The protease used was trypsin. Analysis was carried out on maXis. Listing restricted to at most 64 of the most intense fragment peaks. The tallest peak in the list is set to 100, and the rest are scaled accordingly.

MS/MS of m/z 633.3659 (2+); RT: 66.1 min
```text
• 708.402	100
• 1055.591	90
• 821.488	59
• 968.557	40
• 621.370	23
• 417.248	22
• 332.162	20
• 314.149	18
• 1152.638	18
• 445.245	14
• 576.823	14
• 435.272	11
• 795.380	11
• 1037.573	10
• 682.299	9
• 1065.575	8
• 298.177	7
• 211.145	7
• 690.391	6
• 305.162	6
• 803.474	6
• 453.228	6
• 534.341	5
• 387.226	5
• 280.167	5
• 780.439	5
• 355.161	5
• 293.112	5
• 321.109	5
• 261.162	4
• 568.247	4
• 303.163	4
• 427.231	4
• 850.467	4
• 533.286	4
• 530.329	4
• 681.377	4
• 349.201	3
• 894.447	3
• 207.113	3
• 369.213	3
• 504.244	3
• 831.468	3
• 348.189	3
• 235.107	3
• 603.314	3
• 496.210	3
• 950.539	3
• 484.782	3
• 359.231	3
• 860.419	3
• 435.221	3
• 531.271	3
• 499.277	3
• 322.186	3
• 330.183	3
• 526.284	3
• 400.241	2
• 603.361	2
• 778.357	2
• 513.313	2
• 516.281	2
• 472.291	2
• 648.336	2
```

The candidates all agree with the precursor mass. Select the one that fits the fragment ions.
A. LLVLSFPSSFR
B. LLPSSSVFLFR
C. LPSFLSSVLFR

C, LPSFLSSVLFR.

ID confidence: 99%
Ions assigned:
| m/z | ion |
|---|---|
| 322.186 | y2 +FR |
| 435.272 | y3 +L |
| 534.341 | y4 +V |
| 621.370 | y5 +S |
| 708.402 | y6 +S |
| 821.488 | y7 +L |
| 968.557 | y8 +F |
| 484.782 | y8 2+ |
| 1055.591 | y9 +S |
| 1152.638 | y10 +P |
| 576.823 | y10 2+ |
| 211.145 | b2 +LP |
| 298.177 | b3 +S |
| 445.245 | b4 +F |
| 831.468 | b8 |
| 305.162 | y2-NH3 |
| 603.361 | y5-H2O |
| 690.391 | y6-H2O |
| 803.474 | y7-H2O |
| 950.539 | y8-H2O |
| 1037.573 | y9-H2O |
| 280.167 | b3-H2O |
| 427.231 | b4-H2O |
| 417.248 | a4 |
| 207.113 | SF-CO internal |
| 235.107 | SF internal |
| 261.162 | FL internal |
| 314.149 | PSF-H2O internal |
| 330.183 | SFL-H2O internal |
| 332.162 | PSF internal |
| 348.189 | SFL internal |
| 387.226 | LSSV internal |
| 435.221 | SFLS internal |